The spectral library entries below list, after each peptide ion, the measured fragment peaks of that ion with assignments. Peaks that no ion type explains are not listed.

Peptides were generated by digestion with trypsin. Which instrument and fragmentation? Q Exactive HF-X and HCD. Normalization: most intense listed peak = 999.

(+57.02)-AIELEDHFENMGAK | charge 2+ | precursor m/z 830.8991
[101.073]=121 [a1]; [120.082]=45 [F immonium]; [129.104]=213 [y1-H2O]; [130.088]=65 [y1-NH3]; [147.114]=240 [y1]; [214.158]=517 [a2]; [218.150]=30 [y2]; [242.153]=183 [b2];
[275.175]=77 [y3]; [343.202]=47 [a3]; [353.185]=28 [b3-H2O]; [371.196]=594 [b3]; [456.285]=180 [a4]; [466.272]=44 [b4-H2O]; [484.282]=999 [b4]; [520.265]=33 [y5];
[645.800]=70 [y11^2+]; [649.306]=44 [y6]; [701.313]=39 [y12-H2O^2+]; [710.326]=78 [y12^2+]; [766.866]=46 [y13^2+]; [796.382]=66 [y7]; [933.438]=95 [y8]; [1048.468]=88 [y9];
[1177.509]=87 [y10]; [1419.644]=148 [y12]
Confidence: 85%